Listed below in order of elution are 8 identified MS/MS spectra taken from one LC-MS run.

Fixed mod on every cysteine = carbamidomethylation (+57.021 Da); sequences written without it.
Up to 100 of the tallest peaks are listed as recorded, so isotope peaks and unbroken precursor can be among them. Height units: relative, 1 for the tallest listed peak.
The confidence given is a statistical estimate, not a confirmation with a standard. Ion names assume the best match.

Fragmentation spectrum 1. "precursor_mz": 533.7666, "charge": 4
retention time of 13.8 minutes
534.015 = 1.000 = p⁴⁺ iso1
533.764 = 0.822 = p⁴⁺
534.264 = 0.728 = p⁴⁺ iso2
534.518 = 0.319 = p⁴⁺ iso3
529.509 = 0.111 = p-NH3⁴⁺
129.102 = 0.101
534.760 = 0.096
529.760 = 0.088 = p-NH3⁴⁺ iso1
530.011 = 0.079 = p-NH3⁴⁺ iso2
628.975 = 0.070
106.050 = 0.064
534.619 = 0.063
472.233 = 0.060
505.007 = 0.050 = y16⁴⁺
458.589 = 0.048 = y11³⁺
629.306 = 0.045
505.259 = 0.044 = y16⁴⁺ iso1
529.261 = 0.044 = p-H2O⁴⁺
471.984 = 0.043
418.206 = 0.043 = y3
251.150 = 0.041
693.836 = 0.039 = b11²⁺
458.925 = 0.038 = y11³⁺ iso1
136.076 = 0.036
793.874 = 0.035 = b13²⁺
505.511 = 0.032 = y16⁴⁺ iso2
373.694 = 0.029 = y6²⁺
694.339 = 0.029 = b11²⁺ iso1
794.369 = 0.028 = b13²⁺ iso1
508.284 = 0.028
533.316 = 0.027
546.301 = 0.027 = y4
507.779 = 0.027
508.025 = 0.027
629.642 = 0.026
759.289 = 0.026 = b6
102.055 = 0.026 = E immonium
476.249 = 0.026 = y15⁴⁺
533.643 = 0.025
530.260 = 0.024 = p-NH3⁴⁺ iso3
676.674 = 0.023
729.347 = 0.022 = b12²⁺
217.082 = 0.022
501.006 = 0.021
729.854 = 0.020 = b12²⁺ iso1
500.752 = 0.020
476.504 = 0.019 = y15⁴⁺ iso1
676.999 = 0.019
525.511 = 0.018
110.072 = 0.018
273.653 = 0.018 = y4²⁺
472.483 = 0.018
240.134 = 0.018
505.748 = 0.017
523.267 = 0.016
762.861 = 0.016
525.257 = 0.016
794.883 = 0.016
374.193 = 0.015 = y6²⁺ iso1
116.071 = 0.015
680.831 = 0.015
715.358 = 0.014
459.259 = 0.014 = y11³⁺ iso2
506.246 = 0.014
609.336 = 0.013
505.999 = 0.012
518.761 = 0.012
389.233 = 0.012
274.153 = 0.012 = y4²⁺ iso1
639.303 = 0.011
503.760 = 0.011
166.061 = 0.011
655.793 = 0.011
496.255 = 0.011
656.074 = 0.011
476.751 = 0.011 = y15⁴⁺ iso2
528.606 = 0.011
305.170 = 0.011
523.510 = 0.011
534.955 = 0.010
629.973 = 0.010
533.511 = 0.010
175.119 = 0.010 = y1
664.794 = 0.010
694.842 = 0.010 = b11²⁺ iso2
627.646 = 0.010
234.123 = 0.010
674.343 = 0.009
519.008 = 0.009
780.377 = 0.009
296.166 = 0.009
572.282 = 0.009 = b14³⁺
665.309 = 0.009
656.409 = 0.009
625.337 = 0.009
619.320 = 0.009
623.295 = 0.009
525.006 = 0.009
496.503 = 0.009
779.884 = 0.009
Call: DDRNEEKRITEAEKNER
ID confidence: 90%
Modified residues: none
Mass error: +5.6 ppm
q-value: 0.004

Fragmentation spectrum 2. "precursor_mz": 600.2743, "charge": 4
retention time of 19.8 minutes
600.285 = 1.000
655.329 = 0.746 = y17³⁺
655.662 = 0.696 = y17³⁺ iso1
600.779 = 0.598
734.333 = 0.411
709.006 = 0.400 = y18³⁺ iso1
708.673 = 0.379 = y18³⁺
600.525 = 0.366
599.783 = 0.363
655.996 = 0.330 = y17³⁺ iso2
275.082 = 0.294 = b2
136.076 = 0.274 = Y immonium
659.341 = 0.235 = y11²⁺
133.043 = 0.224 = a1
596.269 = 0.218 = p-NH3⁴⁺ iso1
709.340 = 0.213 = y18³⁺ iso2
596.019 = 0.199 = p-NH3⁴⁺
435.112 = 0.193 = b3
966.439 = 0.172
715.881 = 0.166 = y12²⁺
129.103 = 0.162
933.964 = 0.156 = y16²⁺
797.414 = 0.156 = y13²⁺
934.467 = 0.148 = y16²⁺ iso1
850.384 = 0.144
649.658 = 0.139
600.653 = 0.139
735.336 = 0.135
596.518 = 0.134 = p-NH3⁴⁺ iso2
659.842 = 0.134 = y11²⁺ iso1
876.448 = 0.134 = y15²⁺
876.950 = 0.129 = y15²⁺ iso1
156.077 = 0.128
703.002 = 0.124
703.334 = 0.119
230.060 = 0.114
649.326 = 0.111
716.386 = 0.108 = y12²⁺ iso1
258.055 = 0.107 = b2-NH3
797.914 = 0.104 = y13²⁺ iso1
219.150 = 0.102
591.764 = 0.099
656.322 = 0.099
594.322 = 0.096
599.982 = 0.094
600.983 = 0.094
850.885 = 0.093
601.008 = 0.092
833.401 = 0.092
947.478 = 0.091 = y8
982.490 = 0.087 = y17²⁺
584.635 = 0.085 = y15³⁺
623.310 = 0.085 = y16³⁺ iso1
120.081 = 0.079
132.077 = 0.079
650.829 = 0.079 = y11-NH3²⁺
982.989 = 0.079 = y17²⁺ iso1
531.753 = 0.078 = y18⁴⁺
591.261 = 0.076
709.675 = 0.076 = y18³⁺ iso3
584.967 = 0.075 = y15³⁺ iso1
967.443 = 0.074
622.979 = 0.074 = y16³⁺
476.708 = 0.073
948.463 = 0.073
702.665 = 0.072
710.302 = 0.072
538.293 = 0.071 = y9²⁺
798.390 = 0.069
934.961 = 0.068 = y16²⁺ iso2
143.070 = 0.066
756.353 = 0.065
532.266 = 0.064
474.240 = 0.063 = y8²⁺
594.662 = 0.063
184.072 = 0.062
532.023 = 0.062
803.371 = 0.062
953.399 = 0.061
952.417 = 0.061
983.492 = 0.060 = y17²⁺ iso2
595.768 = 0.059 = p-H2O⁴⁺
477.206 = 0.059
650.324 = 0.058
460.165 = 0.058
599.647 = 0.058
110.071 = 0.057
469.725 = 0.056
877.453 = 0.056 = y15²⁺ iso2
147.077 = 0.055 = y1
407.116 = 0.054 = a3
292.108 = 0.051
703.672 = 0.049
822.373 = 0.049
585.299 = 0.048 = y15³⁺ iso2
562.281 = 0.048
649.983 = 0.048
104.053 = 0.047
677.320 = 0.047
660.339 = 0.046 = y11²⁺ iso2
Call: CNCPDGTYLNQKGECVRKAQ
ID confidence: 99%
Modified residues: only the fixed ones
Mass error: +2.4 ppm
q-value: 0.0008

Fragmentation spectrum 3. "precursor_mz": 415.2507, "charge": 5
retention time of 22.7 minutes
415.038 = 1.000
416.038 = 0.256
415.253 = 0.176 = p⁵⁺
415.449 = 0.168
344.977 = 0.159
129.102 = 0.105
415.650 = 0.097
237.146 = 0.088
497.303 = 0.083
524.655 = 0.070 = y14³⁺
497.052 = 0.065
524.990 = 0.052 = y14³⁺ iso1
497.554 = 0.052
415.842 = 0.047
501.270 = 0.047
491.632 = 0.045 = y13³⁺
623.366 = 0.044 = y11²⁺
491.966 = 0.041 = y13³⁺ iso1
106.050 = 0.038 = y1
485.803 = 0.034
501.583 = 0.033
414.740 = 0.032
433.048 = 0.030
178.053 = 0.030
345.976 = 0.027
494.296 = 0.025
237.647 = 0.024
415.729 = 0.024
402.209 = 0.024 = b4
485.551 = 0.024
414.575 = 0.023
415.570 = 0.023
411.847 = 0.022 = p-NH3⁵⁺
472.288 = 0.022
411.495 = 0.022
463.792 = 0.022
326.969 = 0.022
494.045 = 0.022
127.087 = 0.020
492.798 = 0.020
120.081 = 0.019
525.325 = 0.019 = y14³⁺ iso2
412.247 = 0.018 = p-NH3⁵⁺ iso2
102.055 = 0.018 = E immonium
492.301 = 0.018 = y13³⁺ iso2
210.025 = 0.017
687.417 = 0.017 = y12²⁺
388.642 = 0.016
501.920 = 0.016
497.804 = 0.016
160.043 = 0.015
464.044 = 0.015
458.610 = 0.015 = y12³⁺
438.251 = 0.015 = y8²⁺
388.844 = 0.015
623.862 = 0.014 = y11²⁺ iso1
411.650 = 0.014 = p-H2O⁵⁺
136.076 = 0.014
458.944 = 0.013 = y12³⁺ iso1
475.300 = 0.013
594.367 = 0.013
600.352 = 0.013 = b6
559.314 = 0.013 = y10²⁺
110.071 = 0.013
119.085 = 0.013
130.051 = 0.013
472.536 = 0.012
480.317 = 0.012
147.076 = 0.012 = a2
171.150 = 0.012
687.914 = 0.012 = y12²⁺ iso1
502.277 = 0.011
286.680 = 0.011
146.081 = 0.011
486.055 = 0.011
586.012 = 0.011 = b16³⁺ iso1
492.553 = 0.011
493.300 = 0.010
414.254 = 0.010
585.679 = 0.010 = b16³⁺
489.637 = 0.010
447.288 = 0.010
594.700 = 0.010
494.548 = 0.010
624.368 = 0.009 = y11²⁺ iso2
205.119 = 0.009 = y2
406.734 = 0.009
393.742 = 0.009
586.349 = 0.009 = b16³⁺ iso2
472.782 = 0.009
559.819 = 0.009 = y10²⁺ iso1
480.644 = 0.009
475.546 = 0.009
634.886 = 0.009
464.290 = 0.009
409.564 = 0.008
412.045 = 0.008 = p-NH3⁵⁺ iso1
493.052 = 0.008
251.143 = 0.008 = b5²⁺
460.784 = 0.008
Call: SSRAVVVKKIETRDGKLVS
ID confidence: 99%
Modified residues: none
Mass error: +2.8 ppm
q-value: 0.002

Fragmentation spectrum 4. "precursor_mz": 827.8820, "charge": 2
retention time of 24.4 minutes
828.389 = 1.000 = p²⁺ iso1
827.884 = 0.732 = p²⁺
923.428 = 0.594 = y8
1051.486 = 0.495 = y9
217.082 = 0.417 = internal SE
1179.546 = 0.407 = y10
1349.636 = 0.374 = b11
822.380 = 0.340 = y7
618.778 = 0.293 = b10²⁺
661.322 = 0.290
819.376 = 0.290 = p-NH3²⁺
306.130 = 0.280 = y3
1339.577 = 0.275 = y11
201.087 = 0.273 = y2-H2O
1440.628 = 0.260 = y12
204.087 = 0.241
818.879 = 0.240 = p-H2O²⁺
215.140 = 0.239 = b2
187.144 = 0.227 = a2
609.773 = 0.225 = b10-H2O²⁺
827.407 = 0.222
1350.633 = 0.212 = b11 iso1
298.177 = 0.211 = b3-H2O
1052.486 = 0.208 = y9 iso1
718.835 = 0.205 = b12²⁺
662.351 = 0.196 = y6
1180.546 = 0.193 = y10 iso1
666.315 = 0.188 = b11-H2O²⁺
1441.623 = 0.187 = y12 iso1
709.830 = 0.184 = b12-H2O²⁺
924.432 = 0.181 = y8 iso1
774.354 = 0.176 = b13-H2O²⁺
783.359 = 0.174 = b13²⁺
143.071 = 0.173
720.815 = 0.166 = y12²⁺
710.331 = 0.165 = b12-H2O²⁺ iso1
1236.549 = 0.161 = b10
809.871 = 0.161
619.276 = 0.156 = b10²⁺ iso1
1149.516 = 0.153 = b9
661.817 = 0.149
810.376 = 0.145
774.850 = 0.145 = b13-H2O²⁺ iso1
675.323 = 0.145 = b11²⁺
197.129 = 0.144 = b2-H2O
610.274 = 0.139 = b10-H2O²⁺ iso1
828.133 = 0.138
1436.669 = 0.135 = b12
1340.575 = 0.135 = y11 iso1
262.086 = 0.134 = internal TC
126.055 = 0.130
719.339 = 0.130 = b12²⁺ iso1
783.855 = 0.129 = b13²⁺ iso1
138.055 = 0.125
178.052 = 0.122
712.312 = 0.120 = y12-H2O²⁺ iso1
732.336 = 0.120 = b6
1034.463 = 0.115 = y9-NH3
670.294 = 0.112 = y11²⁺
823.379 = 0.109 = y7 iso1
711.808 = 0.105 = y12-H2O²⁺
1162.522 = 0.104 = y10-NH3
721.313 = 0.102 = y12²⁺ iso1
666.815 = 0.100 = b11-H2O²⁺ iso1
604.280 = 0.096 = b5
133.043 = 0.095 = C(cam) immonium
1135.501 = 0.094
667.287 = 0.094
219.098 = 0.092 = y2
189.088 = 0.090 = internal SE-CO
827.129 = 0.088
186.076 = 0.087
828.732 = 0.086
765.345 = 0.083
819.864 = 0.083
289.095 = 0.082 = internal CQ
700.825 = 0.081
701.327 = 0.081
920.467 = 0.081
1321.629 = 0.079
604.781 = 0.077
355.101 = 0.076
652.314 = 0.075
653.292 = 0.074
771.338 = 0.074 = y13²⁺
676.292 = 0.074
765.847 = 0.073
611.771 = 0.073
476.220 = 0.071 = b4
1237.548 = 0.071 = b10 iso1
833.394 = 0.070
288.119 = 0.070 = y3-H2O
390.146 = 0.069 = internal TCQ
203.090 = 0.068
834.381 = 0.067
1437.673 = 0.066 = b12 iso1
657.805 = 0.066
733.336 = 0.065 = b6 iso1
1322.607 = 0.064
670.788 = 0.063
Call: LTTCQQTCRSLSEA
ID confidence: 99%
Modified residues: only the fixed ones
Mass error: +2.7 ppm
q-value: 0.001

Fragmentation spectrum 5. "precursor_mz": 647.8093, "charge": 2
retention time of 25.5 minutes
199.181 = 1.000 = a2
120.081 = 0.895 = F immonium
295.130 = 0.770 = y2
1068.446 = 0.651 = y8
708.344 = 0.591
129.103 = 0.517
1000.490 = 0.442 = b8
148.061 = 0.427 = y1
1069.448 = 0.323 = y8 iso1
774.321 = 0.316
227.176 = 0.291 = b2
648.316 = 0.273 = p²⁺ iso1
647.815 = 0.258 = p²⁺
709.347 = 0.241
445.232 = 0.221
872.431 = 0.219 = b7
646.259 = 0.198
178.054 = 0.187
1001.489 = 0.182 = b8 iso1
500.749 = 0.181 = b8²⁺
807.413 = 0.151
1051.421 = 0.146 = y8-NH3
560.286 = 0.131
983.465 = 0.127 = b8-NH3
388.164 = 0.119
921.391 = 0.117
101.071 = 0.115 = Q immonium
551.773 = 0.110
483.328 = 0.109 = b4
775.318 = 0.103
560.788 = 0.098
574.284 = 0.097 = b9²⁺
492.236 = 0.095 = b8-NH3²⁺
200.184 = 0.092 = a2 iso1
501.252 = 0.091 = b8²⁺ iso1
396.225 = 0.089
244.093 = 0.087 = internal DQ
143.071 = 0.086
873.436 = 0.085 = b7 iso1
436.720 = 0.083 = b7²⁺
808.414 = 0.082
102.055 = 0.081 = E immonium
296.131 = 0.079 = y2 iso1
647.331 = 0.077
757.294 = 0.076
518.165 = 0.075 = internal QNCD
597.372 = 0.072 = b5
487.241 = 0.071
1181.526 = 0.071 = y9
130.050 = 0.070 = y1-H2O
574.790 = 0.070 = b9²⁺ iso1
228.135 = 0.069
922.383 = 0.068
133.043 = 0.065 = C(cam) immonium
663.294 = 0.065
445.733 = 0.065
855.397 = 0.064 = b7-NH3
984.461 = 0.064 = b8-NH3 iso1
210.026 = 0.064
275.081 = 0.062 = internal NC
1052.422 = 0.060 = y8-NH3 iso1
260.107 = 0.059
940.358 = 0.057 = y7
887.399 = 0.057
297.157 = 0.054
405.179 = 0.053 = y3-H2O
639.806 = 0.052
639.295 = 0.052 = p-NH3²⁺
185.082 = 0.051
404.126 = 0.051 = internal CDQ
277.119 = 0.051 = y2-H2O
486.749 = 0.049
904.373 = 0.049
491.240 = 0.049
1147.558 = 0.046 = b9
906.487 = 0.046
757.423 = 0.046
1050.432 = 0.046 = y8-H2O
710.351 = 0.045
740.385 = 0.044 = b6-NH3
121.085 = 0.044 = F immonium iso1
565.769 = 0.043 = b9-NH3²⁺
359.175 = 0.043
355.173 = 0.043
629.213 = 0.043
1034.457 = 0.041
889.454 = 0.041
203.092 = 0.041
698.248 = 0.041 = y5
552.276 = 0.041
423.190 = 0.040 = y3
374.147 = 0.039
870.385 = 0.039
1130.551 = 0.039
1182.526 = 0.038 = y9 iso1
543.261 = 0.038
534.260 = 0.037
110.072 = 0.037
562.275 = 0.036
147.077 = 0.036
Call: LIKQNCDQFE
ID confidence: 99%
Modified residues: only the fixed ones
Mass error: +1.3 ppm
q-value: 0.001

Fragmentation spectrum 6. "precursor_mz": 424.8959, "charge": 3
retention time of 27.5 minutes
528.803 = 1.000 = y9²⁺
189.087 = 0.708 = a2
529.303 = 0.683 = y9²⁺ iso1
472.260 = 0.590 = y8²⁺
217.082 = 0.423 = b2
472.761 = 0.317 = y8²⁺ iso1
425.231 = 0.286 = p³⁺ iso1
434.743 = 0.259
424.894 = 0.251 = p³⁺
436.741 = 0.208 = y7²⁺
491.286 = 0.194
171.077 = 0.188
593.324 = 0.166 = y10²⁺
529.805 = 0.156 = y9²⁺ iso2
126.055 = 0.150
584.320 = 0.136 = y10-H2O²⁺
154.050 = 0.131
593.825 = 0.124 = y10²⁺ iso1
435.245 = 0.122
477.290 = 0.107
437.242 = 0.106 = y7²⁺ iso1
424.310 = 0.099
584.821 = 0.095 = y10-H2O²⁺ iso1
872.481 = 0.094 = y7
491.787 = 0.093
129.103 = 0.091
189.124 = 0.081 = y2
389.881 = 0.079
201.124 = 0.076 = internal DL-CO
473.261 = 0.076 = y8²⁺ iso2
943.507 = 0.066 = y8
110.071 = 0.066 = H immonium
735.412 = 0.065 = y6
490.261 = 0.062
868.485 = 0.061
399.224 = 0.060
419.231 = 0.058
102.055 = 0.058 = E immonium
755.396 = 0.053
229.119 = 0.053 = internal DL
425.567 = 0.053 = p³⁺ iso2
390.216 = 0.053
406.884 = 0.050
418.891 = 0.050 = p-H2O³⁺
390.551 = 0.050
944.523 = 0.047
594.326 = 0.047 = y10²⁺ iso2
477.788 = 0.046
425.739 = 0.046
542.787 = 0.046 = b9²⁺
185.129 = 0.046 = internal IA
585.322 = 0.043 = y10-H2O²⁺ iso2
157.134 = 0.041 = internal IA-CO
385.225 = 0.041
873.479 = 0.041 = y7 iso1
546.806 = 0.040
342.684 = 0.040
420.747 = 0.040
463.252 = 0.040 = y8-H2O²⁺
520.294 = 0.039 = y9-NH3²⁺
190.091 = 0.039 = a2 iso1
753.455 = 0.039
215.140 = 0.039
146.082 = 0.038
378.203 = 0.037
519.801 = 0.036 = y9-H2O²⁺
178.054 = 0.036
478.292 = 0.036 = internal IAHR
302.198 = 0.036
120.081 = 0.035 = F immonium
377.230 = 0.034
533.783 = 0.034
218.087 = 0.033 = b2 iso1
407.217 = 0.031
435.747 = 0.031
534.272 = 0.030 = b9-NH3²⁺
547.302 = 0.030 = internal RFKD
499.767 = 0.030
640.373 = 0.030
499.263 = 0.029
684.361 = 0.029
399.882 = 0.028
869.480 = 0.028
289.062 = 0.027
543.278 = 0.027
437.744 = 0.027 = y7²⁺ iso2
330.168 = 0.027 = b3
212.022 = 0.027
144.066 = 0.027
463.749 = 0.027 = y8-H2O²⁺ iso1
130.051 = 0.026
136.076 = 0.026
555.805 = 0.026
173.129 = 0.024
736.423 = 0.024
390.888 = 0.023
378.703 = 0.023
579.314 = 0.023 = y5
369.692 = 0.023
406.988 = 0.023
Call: SEIAHRFKDLG
ID confidence: 99%
Modified residues: none
Mass error: +2.9 ppm
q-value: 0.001

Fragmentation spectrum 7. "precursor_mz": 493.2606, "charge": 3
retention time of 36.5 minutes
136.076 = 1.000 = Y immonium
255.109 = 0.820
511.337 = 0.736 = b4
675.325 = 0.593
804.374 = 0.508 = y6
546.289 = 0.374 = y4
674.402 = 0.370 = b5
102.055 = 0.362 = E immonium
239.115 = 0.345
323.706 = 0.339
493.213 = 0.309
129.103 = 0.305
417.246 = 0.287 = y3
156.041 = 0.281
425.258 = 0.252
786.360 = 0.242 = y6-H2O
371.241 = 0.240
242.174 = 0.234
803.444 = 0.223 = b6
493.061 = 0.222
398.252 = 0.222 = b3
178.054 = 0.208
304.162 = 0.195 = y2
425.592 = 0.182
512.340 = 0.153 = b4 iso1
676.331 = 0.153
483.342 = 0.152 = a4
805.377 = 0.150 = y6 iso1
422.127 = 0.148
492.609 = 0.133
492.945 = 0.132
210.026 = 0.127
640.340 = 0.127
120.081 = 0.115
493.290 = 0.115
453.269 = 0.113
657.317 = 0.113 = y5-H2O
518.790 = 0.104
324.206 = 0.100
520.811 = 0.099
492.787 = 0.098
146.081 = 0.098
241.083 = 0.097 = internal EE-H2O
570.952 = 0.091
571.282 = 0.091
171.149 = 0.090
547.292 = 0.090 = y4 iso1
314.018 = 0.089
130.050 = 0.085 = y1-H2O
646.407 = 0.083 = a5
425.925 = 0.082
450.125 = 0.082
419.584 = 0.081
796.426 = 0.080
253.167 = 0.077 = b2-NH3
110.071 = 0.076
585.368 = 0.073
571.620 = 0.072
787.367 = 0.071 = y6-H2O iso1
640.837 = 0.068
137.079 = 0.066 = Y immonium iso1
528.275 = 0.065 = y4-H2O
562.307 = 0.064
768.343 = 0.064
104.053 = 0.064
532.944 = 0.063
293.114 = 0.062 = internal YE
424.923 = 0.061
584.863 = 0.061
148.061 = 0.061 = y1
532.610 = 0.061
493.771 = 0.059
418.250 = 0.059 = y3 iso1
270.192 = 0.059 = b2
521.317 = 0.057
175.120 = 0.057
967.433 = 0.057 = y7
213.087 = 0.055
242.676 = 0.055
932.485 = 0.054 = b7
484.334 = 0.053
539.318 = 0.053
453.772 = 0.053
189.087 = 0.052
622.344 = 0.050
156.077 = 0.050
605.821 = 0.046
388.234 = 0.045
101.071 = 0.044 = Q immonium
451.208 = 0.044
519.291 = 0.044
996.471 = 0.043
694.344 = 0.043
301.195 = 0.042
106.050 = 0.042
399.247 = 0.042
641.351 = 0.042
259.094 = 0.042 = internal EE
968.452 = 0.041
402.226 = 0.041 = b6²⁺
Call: LRQLYEEEIRE
ID confidence: 99%
Modified residues: none
Mass error: +1.8 ppm
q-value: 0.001

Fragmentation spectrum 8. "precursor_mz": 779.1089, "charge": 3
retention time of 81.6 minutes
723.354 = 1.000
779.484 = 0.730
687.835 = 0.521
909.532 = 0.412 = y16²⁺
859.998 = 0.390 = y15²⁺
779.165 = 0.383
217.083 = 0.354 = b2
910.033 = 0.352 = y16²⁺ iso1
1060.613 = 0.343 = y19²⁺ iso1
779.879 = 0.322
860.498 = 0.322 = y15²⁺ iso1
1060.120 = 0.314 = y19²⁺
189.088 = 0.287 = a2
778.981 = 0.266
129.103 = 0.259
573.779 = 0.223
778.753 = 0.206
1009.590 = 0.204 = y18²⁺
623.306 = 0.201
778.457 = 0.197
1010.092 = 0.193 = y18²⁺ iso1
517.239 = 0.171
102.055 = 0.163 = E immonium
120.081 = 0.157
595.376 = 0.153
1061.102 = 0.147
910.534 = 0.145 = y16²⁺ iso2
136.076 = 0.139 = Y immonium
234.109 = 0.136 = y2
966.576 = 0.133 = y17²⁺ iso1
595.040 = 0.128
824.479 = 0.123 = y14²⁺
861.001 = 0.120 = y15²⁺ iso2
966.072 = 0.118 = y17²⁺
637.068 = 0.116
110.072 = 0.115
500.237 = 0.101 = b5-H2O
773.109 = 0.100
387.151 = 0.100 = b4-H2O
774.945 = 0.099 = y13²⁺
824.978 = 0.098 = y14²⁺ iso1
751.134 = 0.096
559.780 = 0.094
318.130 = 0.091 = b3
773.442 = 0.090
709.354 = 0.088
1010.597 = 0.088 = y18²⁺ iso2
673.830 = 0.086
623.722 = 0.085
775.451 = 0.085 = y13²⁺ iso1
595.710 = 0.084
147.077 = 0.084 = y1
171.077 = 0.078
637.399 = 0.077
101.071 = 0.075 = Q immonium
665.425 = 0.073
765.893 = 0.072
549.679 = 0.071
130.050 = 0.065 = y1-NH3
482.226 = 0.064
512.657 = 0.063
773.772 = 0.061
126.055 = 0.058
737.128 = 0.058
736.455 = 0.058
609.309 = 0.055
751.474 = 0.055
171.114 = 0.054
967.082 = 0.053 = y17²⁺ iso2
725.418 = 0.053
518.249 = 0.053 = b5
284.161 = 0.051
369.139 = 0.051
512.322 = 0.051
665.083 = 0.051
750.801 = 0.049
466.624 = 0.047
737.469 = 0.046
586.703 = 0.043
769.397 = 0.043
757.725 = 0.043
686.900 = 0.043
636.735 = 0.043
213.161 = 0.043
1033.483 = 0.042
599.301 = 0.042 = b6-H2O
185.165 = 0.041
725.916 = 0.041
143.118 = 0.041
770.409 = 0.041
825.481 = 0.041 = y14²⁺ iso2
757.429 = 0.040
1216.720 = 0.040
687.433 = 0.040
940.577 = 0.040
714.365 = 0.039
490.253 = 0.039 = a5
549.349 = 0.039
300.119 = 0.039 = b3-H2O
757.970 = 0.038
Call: SETSLVAVVYLSRQDKIVISQ
ID confidence: 90%
Modified residues: none
Mass error: +10.9 ppm
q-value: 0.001

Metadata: Source organism: Homo sapiens. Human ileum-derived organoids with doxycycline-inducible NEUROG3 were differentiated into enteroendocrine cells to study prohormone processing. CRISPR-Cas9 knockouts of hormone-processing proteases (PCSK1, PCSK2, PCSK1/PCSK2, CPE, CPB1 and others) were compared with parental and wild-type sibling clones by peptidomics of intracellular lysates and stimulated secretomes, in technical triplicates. Lysates: urea lysis, methanol/chloroform peptide extraction; supernatants acidified. Reduction/alkylation, Oasis HLB SPE. Nano-LC C18 (Poroshell 50 cm), 95 min gradient, Orbitrap Exploris 480 DDA, stepped HCD. Sample details: genotype: wild type. The experiment did not involve protease digestion of the sample. The spectra were recorded on Orbitrap Exploris 480.